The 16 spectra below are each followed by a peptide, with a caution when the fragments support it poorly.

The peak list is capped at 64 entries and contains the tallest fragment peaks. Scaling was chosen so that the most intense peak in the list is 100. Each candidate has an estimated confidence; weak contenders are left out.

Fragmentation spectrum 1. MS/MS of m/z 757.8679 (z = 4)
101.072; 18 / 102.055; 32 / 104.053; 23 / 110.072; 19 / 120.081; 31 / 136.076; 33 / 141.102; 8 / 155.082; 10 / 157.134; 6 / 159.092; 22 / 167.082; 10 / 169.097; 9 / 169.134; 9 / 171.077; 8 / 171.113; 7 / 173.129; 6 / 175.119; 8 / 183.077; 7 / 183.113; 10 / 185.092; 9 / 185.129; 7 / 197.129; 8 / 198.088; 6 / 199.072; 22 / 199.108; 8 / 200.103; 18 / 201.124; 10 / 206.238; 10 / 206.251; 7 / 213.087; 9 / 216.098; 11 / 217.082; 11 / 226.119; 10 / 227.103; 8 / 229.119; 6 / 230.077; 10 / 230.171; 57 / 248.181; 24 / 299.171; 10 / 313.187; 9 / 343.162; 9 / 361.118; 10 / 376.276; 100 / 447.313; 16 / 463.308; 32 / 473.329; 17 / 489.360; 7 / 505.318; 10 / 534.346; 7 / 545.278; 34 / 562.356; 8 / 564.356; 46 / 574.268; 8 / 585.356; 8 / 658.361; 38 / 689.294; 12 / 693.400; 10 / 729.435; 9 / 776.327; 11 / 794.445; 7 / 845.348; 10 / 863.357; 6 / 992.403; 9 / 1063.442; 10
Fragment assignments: no ion series assigned
Proposed sequence: unidentified
Measured neutral mass: 3027.442 Da

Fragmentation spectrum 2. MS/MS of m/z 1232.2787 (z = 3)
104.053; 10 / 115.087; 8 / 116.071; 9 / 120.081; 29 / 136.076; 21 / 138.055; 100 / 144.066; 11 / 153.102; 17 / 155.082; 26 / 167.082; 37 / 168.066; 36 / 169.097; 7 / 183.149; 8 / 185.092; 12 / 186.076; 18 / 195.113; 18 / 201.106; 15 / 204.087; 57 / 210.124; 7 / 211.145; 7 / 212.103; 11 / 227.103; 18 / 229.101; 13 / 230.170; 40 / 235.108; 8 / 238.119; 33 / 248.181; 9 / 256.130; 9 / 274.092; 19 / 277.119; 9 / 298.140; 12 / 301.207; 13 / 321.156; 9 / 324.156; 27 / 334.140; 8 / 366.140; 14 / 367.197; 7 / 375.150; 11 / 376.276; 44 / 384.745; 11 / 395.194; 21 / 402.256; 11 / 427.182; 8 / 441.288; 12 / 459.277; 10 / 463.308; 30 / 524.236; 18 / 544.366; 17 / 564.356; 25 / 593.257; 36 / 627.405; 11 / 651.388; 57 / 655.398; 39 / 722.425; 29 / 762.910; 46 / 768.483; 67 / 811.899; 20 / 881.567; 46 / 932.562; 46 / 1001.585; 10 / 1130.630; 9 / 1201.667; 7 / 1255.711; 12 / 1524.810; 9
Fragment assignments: 104.053 imm M, 120.081 imm F, 155.082 int(GP), 167.082 int(PS-H2O), 169.097 int(AP), 183.149 int(PL-CO), 185.092 int(PS), 195.113 int(PP), 201.106 int(PM-CO), 211.145 int(PL), 227.103 int(PE), 229.101 int(PM), 230.170 tag ion, 238.119 int(TGP-H2O), 256.130 int(TGP), 277.119 int(FE), 298.140 int(PEA), 301.207 b_1, 324.156 int(PPE), 334.140 int(ADF), 375.150 int(STAD), 376.276 y_1, 395.194 int(APPE), 402.256 b_2, 427.182 int(PEAE), 459.277 b_3, 463.308 y_2, 524.236 int(PPEAE), 564.356 y_3, 627.405 a_5, 651.388 y_4, 655.398 b_5, 722.425 y_5, 762.910 y_13-H3PO4²⁺, 768.483 b_6, 811.899 y_13²⁺, 881.567 b_7, 932.562 y_7, 1001.585 y_8-H3PO4, 1130.630 y_9-H3PO4, 1201.667 y_10-H3PO4, 1255.711 b_11, 1524.810 y_13-H3PO4
Proposed sequence: [TMT6plex]-ATGPVLISTADFEGPMPSAPPEAES[Phospho]PLASTSK[TMT6plex] with an M+1 precursor (prob. 99%)
Modifications: a TMT 6/10/11-plex tag on the N-terminus, phosphorylation on S25 and a TMT 6/10/11-plex tag on K32
Measured neutral mass: 3693.814 Da (M+1 peak)

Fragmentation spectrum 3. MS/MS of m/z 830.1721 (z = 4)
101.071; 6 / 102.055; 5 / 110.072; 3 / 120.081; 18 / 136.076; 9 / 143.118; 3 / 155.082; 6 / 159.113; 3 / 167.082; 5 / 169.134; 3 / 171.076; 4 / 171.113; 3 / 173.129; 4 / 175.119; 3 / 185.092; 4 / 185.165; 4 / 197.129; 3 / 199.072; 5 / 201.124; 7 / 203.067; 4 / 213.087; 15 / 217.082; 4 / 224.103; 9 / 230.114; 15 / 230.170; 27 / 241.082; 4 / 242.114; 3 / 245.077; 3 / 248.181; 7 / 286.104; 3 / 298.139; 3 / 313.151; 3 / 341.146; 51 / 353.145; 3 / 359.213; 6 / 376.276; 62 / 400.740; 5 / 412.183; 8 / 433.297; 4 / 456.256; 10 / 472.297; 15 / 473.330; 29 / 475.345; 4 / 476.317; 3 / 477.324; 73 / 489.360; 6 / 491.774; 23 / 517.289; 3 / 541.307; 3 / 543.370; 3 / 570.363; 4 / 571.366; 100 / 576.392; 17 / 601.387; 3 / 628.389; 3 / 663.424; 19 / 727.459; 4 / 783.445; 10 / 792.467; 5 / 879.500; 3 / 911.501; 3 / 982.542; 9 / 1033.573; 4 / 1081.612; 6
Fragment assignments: no ion series assigned
Proposed sequence: no peptide assigned
Measured neutral mass: 3316.659 Da

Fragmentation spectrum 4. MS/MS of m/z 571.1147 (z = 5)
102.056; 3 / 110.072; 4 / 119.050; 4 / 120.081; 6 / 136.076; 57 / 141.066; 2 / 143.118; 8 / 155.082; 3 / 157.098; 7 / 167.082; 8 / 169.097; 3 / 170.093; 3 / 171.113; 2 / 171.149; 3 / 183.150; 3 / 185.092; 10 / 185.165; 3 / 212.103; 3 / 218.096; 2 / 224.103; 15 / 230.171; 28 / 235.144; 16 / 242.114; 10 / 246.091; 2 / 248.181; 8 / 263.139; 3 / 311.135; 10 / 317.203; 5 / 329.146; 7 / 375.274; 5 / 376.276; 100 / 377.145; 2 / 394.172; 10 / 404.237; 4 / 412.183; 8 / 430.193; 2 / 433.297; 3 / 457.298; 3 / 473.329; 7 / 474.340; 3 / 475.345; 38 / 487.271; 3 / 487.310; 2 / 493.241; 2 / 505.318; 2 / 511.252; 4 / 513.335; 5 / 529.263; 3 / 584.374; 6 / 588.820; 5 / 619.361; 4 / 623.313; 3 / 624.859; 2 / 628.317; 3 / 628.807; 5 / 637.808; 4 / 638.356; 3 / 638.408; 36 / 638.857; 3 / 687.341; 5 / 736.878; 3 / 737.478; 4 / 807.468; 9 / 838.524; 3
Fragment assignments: no ion series assigned
Proposed sequence: unassigned
Measured neutral mass: 2850.537 Da

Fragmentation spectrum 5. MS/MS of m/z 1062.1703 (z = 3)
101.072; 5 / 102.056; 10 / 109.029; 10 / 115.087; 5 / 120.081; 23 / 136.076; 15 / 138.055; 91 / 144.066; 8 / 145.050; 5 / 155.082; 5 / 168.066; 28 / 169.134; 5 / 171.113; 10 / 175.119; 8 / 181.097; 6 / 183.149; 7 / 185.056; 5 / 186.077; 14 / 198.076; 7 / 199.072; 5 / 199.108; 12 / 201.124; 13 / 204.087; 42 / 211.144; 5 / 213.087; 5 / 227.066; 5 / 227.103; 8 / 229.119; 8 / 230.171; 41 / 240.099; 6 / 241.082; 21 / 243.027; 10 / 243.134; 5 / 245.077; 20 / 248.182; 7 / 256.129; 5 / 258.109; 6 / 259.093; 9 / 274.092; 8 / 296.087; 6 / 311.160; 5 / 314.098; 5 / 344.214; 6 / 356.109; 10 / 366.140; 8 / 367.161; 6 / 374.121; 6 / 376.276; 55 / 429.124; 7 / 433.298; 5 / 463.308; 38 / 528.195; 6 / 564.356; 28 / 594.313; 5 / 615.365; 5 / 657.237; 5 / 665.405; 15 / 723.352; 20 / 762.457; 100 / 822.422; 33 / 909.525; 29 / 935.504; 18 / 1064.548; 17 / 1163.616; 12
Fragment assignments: 102.056 imm E, 120.081 imm F, 136.076 imm Y, 171.113 int(PT-CO), 181.097 int(PT-H2O), 199.108 int(PT), 201.124 int(EV-CO), 227.066 int(DE-H2O), 229.119 int(EV), 230.171 tag ion, 241.082 int(EE-H2O), 243.134 int(IE), 245.077 int(DE), 259.093 int(EE), 344.214 b_1, 356.109 int(EED-H2O), 374.121 int(EED), 376.276 y_1, 463.308 y_2, 564.356 y_3, 594.313 b_3, 665.405 y_4, 723.352 b_4, 762.457 y_5, 822.422 b_5, 909.525 y_6, 935.504 b_6, 1064.548 b_7, 1163.616 b_8
Proposed sequence: [TMT6plex]-NYSEVIEVDES[Phospho]DVEEDIFPTTSK[TMT6plex] with an M+1 precursor (prob. 99%)
Modifications: a TMT 6/10/11-plex tag on the N-terminus, phosphorylation on S11 and a TMT 6/10/11-plex tag on K23
Measured neutral mass: 3183.489 Da (M+1 peak)

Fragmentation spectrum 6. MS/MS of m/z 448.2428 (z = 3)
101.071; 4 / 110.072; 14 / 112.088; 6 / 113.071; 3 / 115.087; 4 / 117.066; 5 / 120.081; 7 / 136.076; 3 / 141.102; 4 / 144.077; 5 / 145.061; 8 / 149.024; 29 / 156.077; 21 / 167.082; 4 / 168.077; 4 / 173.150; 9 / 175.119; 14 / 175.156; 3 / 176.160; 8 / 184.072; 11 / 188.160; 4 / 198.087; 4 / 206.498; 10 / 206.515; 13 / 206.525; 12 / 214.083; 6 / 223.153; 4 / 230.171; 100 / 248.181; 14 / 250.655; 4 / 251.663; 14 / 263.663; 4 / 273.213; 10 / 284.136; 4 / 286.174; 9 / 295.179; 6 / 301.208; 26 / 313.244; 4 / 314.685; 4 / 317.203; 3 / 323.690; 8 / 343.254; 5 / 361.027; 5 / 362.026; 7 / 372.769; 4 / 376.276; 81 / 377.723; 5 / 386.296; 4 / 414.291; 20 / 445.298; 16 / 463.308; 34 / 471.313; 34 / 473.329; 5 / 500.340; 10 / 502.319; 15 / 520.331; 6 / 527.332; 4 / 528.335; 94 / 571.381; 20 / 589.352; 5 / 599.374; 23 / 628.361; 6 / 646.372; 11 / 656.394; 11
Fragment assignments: 117.066 int(GS-CO), 145.061 int(GS), 223.153 y_2-H2O²⁺, 230.171 tag ion, 251.663 y_3-H2O²⁺, 273.213 a_1, 295.179 y_4-H3PO4²⁺, 301.208 b_1, 323.690 y_5-H3PO4²⁺, 376.276 y_1, 386.296 a_2, 414.291 b_2, 445.298 y_2-H2O, 463.308 y_2, 471.313 b_3, 500.340 a_4, 502.319 y_3-H2O, 520.331 y_3, 528.335 b_4, 571.381 a_5, 589.352 y_4-H3PO4, 599.374 b_5, 646.372 y_5-H3PO4, 656.394 b_6
Proposed sequence: [TMT6plex]-ALGGAGS[Phospho]GSK[TMT6plex] (prob. 55%); else [TMT6plex]-ALGGAGSGS[Phospho]K[TMT6plex] (prob. 40%)
Localization is not certain.
Measured neutral mass: 1341.707 Da

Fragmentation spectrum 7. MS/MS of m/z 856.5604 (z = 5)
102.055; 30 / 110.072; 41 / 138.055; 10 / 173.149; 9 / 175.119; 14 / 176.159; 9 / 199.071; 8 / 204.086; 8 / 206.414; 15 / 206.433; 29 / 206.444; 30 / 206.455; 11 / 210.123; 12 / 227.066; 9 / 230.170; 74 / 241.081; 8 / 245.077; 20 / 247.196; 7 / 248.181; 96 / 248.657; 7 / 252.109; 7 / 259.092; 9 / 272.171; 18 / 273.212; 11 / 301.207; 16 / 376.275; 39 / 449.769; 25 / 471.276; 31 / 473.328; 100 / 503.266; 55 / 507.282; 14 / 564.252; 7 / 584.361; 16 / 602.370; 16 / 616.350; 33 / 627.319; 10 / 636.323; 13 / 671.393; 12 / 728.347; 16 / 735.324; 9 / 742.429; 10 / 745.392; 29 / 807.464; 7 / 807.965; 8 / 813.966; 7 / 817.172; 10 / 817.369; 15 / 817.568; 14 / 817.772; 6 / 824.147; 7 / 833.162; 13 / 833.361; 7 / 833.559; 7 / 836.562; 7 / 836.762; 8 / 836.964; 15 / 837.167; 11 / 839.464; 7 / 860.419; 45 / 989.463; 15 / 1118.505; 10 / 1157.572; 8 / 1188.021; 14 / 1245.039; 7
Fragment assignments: 102.055 imm E, 110.072 imm H, 227.066 int(ED-H2O), 230.170 tag ion, 241.081 int(EE-H2O), 245.077 int(ED), 252.109 int(NH), 259.092 int(EE), 273.212 a_1, 301.207 b_1, 376.275 y_1, 449.769 y_6-H3PO4²⁺, 473.328 y_2, 503.266 b_3, 507.282 y_7-H3PO4²⁺, 584.361 y_3-H2O, 602.370 y_3, 616.350 b_4, 636.323 y_9-H3PO4²⁺, 671.393 y_4-H3PO4, 742.429 y_5-H3PO4, 745.392 b_5, 836.562 precursor-H3PO4⁵⁺, 836.762 precursor-H3PO4⁵⁺ isotope, 836.964 precursor-H3PO4⁵⁺ 2nd isotope, 837.167 precursor-H3PO4⁵⁺ 3rd isotope, 860.419 b_6, 989.463 b_7, 1118.505 b_8, 1188.021 b_20²⁺, 1245.039 b_21²⁺
Proposed sequence: [TMT6plex]-ASDLEDEESAARGPSQEEEDNHS[Phospho]DEEDRAS[Phospho]EPK[TMT6plex] with an M+2 precursor (prob. 80%); else [TMT6plex]-ASDLEDEES[Phospho]AARGPSQEEEDNHSDEEDRAS[Phospho]EPK[TMT6plex] with an M+2 precursor (prob. 10%); else [TMT6plex]-ASDLEDEESAARGPS[Phospho]QEEEDNHSDEEDRAS[Phospho]EPK[TMT6plex] with an M+2 precursor (prob. 5%)
Localization is not certain.
Measured neutral mass: 4277.766 Da (M+2 peak)

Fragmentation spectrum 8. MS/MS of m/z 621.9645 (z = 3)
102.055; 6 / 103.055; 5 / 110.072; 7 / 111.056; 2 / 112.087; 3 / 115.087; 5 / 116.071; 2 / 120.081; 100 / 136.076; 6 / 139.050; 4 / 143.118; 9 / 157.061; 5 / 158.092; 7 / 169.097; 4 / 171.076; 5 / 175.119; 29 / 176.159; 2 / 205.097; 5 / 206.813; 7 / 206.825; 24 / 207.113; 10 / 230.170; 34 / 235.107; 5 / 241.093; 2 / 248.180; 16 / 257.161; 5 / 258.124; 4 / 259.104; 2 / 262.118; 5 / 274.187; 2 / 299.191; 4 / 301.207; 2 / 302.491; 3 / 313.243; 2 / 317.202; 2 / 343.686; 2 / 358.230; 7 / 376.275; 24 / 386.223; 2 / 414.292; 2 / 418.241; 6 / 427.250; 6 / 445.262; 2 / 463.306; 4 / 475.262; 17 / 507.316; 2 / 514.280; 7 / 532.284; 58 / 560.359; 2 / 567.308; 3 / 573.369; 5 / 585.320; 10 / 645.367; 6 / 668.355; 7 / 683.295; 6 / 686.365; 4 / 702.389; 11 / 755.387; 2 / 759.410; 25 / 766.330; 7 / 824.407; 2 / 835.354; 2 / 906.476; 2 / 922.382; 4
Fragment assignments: 112.087 imm R-NH3, 120.081 imm F, 158.092 y_1-NH3, 175.119 y_1, 205.097 int(FG), 207.113 int(SF-CO), 230.170 tag ion, 235.107 int(SF), 257.161 y_2-NH3, 259.104 int(GGGS), 262.118 int(FGG), 274.187 y_2, 358.230 b_1, 418.241 y_4, 427.250 b_2-H2O, 445.262 b_2, 475.262 y_5, 514.280 b_3-H3PO4, 532.284 y_6, 585.320 b_4-H3PO4, 645.367 y_7, 683.295 b_4, 686.365 b_5-H3PO4, 702.389 y_8, 759.410 y_9, 766.330 b_5-H2O, 906.476 y_10
Proposed sequence: [TMT6plex]-QSS[Phospho]ATSSFGGLGGGSVR (prob. 65%); else [TMT6plex]-QS[Phospho]SATSSFGGLGGGSVR (prob. 30%)
Localization is not certain.
Measured neutral mass: 1862.872 Da

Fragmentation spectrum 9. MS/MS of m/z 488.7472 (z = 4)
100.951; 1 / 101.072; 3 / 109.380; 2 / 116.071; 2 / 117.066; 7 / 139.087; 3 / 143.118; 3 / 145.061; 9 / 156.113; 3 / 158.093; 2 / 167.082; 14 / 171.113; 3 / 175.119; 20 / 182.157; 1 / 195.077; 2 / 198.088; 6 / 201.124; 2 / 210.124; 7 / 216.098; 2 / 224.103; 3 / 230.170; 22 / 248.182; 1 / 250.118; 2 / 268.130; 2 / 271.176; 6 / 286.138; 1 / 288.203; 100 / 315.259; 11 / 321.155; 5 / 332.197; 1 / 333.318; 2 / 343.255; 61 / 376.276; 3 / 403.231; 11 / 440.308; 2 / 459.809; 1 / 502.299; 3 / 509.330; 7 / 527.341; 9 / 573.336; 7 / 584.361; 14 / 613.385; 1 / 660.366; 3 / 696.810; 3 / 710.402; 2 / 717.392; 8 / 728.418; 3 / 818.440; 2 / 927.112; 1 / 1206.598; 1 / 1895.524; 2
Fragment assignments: 117.066 int(SG-CO), 143.118 int(AV-CO), 145.061 int(SG), 158.093 y_1-NH3, 171.113 int(AV), 175.119 y_1, 198.088 int(SGA-H2O), 216.098 int(SGA), 230.170 tag ion, 271.176 y_2-NH3, 286.138 int(AVD), 288.203 y_2, 315.259 a_1, 343.255 b_1, 403.231 y_3, 440.308 b_2, 502.299 y_4, 509.330 b_3-H2O, 527.341 b_3, 573.336 y_5, 584.361 b_4, 660.366 y_6, 710.402 b_6-H2O, 717.392 y_7, 728.418 b_6, 818.440 y_8
Proposed sequence: [TMT6plex]-LPSGSGAAS[Phospho]PTGSAVDIR (prob. 95%)
Modifications: a TMT 6/10/11-plex tag on the N-terminus and phosphorylation on S9
Measured neutral mass: 1950.960 Da

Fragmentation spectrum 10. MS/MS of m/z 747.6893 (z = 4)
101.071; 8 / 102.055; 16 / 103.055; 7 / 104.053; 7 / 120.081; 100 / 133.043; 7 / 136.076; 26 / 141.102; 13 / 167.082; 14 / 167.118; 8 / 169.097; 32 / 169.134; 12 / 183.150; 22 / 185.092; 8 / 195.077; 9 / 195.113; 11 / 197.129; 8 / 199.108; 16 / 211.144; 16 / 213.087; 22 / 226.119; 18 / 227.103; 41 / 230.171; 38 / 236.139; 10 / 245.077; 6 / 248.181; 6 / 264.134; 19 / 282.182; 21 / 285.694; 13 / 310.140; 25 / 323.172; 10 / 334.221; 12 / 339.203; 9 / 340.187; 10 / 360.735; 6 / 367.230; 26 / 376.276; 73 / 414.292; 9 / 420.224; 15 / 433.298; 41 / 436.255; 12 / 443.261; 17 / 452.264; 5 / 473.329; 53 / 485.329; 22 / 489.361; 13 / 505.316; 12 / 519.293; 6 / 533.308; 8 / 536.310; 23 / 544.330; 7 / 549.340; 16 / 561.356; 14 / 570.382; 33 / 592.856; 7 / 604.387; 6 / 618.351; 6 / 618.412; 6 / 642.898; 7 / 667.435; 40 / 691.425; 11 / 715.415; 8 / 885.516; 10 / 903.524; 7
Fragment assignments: no ion series assigned
Proposed sequence: not identified
Measured neutral mass: 2986.728 Da

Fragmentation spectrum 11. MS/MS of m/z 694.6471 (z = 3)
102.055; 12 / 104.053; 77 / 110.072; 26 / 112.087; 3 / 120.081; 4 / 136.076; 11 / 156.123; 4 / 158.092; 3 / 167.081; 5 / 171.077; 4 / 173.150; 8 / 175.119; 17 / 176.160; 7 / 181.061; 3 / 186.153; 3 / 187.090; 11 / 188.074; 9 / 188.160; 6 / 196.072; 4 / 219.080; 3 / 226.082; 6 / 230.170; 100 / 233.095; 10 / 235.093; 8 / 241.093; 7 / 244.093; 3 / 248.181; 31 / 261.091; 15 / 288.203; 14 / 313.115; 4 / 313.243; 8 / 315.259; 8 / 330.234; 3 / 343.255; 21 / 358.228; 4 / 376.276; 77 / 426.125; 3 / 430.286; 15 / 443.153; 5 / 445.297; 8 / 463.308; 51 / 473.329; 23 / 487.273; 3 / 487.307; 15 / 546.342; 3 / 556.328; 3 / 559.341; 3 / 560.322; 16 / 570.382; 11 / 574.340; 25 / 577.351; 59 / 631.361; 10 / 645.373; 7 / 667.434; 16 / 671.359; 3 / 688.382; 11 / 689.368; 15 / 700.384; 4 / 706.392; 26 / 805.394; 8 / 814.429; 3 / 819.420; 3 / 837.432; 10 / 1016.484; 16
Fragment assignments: 102.055 imm E, 104.053 imm M, 226.082 int(EN-H2O), 230.170 tag ion, 233.095 int(ME-CO), 244.093 int(EN), 261.091 int(ME), 315.259 a_1, 343.255 b_1, 376.276 y_1, 430.286 b_2, 445.297 y_2-H2O, 463.308 y_2, 487.307 b_3, 546.342 a_4, 556.328 b_4-H2O, 559.341 y_3-H2O, 560.322 y_3-NH3, 574.340 b_4, 577.351 y_3, 631.361 b_5, 688.382 y_4-H2O, 689.368 y_4-NH3, 700.384 b_6-H3PO4, 706.392 y_4, 814.429 b_7-H3PO4, 819.420 y_5-H2O, 837.432 y_5, 1016.484 b_9-H3PO4
Proposed sequence: [TMT6plex]-ISGSGS[Phospho]NSDMMENSK[TMT6plex] (prob. 65%); else [TMT6plex]-ISGSGSNS[Phospho]DMMENSK[TMT6plex] (prob. 35%)
Localization is not certain.
Measured neutral mass: 2080.919 Da

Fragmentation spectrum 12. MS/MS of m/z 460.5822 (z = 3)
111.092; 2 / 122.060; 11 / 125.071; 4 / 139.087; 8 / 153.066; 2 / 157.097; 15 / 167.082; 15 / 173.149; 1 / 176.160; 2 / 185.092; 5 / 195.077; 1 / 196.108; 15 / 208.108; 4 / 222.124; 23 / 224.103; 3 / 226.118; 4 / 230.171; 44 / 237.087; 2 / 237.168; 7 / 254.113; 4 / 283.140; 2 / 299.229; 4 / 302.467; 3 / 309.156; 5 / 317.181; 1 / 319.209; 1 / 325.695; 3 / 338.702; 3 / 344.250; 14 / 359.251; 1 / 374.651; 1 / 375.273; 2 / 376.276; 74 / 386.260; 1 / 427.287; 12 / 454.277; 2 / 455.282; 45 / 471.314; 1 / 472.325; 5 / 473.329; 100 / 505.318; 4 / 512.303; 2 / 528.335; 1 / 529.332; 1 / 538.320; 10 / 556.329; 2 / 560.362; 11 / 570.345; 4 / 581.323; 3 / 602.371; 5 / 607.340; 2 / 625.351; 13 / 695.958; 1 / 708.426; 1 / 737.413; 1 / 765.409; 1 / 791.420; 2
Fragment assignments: 157.097 int(PS-CO), 167.082 int(PS-H2O), 185.092 int(PS), 230.171 tag ion, 237.168 y_2²⁺, 299.229 a_1, 309.156 y_6³⁺, 359.251 y_1-NH3, 376.276 y_1, 427.287 a_2, 455.282 b_2, 473.329 y_2, 528.335 a_3, 538.320 b_3-H2O, 556.329 b_3, 560.362 y_3, 625.351 b_4-H3PO4
Proposed sequence: [TMT6plex]-PQTS[Phospho]PSPK[TMT6plex] (prob. 95%)
Modifications: a TMT 6/10/11-plex tag on the N-terminus, phosphorylation on S4 and a TMT 6/10/11-plex tag on K8
Measured neutral mass: 1378.725 Da

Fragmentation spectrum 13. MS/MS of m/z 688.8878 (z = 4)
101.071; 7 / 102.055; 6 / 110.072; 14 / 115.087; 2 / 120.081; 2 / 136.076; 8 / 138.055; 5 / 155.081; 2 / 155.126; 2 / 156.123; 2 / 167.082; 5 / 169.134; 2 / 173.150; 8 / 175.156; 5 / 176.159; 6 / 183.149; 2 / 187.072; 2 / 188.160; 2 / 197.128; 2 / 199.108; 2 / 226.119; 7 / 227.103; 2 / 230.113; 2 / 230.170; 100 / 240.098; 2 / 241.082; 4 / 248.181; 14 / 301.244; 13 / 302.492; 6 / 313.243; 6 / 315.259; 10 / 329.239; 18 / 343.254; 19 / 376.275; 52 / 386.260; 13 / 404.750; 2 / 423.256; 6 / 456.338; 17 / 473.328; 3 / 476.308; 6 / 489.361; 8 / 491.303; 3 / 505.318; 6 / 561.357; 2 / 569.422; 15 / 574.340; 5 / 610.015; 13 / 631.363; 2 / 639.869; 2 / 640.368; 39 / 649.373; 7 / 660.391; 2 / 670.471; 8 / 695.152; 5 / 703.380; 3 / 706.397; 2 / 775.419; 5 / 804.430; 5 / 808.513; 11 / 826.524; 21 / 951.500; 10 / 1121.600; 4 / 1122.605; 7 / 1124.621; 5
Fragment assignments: no ion series assigned
Proposed sequence: no reliable match
Measured neutral mass: 2751.522 Da

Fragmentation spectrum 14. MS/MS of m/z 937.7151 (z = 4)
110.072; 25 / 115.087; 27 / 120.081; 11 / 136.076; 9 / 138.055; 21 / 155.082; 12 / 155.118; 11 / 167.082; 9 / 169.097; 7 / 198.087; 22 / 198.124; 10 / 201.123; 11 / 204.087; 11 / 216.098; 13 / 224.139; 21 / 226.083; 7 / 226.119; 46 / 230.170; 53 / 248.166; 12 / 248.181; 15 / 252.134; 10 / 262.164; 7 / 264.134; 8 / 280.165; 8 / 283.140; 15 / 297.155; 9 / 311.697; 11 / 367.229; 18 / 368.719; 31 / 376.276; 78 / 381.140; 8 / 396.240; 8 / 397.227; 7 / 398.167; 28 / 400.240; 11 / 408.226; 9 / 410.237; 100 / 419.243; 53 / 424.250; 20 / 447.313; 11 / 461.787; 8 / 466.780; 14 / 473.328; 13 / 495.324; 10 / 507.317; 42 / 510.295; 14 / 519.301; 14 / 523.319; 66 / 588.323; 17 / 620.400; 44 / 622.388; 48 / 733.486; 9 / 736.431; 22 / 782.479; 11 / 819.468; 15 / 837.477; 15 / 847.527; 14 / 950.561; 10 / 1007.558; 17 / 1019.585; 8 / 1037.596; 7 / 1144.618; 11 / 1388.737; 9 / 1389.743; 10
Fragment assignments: no ion series assigned
Proposed sequence: unassigned
Measured neutral mass: 3746.831 Da

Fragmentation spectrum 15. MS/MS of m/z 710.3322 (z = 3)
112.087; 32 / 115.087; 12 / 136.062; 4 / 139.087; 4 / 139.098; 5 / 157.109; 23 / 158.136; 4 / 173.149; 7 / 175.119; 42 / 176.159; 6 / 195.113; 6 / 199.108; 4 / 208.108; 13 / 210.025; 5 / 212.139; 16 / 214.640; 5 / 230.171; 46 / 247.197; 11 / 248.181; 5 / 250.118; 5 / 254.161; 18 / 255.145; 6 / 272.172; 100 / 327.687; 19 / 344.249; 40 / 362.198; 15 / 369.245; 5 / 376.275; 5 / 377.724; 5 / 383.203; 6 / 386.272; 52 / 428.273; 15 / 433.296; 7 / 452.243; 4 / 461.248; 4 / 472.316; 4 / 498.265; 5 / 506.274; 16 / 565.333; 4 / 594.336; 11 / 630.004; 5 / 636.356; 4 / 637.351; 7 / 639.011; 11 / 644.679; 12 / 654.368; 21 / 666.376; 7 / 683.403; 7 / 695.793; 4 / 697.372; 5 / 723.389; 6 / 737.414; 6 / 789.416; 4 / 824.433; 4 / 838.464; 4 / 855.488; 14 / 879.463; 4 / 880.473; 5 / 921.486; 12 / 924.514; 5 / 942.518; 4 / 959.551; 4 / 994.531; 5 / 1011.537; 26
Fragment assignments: no ion series assigned
Proposed sequence: none found
Measured neutral mass: 2127.975 Da

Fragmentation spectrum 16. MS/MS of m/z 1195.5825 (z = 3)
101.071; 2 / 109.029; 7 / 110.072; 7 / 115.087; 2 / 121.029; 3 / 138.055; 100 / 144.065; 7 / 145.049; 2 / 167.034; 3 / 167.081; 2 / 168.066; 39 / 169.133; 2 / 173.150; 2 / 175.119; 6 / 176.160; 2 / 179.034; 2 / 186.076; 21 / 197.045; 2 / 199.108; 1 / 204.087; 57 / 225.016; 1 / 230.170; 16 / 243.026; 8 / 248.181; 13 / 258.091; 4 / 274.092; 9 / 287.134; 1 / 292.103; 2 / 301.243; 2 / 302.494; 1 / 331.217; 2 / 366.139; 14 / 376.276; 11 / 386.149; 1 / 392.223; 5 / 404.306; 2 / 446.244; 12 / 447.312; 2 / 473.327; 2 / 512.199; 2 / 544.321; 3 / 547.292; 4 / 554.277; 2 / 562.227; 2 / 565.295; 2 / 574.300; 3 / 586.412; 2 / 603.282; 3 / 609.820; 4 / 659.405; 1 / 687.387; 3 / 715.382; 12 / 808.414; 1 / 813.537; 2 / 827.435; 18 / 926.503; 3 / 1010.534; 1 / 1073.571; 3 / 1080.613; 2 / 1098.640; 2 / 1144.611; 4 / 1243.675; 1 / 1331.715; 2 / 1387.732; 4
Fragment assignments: no ion series assigned
Proposed sequence: unknown
Measured neutral mass: 3583.726 Da

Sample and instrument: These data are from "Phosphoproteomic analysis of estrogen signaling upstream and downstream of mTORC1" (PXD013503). Source organism: Homo sapiens. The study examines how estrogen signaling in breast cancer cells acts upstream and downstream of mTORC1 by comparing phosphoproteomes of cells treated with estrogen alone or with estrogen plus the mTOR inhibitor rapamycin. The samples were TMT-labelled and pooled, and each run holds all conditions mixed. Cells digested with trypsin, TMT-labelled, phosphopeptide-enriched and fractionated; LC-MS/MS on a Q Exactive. Acquisition was done on Q Exactive.